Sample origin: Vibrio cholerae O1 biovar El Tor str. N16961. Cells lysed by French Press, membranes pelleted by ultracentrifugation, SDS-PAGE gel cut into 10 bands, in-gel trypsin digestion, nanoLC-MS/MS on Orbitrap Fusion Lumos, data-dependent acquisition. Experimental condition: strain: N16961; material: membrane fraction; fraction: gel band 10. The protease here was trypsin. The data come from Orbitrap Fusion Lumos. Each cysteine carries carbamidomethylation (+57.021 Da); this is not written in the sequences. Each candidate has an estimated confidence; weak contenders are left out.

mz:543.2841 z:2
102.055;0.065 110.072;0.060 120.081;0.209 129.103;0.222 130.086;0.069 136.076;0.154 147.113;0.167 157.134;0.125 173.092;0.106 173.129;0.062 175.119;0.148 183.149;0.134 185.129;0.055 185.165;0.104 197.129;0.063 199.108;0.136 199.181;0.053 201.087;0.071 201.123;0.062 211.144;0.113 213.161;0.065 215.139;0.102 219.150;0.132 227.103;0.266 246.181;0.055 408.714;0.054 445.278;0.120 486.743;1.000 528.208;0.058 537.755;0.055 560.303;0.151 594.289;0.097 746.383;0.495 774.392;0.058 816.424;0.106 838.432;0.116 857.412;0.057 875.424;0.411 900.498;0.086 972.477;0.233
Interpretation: LPEWDAQVK (near certain, 99%)
Calculated mass: 1084.5553 Da
Mass error: -1.5 ppm
Matched intensity: 64%
Backbone bonds with an ion: 7 of 8
Source protein: Energy-dependent translational throttle protein EttA (ettA, Q9KU31)
Precursor neutral mass: 1084.554 Da
Order taken from the database: A6-Q7
Peak annotations:
147.113  y1
246.181  y2
445.278  y4
560.303  y5
746.383  y6
875.424  y7
972.477  y8
486.743  y8 2+
211.144  b2
129.103  y1-H2O
130.086  y1-NH3
857.412  y7-H2O
183.149  a2
199.108  internal-PE-CO
227.103  internal-PE
528.208  internal-PEWD
102.055  imm(E)